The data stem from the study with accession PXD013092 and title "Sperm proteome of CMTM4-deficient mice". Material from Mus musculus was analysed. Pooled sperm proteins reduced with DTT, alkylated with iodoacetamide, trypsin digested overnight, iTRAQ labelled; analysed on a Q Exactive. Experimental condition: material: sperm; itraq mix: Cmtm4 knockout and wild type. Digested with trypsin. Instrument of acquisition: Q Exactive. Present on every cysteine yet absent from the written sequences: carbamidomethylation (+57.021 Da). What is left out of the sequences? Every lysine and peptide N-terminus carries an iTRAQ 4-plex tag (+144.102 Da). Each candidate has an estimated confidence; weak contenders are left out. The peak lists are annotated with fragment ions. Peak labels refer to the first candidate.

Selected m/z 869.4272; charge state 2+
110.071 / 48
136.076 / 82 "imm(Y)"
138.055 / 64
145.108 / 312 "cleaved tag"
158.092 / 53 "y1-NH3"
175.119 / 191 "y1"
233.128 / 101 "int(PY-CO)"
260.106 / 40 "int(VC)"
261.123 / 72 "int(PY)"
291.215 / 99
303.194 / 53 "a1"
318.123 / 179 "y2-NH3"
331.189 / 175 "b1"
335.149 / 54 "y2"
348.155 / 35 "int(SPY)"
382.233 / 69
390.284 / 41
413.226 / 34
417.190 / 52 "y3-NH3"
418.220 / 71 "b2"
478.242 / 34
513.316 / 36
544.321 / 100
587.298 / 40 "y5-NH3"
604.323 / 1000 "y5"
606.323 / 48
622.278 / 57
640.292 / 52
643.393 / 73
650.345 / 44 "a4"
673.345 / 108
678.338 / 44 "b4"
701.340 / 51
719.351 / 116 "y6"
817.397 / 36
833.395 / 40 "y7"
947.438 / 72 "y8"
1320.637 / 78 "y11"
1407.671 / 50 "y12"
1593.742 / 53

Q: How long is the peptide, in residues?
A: Residue count: 13.

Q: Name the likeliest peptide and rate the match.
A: WSPYLNNN(deam)GLVCR (confidence 0.99)

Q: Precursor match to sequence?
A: Calc. m/z 869.4286, error -1.6 ppm.

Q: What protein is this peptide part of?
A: Dynein regulatory complex subunit 7 (Drc7, Q6V3W6), residues 451 to 463.

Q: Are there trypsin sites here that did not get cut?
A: No.

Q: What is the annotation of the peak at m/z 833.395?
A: m/z 833.395: y7, the last 7 residues (NNGLVCR), charge 1+.